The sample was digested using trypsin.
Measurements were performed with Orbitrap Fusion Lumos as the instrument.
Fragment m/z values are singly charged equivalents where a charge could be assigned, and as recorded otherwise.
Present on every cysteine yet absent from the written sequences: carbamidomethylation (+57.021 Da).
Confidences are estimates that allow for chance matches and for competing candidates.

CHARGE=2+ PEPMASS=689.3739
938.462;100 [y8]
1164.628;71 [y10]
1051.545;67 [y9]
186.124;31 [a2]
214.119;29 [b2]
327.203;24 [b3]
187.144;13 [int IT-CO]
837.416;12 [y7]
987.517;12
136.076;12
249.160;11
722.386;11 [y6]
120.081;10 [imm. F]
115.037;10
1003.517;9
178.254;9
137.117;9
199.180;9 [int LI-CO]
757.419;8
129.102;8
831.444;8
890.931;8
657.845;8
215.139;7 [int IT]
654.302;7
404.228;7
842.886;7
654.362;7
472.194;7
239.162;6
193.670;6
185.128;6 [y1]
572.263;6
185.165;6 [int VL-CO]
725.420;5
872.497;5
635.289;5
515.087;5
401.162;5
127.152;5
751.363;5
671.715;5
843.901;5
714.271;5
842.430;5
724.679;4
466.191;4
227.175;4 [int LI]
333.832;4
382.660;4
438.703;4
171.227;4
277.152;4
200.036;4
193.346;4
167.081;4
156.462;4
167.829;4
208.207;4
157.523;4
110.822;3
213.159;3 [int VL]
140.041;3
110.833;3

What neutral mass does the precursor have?
The calculation (m/z − 1.00728) × 2 returns 1376.733 Da.

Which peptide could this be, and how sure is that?
1. NVLITDFFGSVR(+10) (0.99)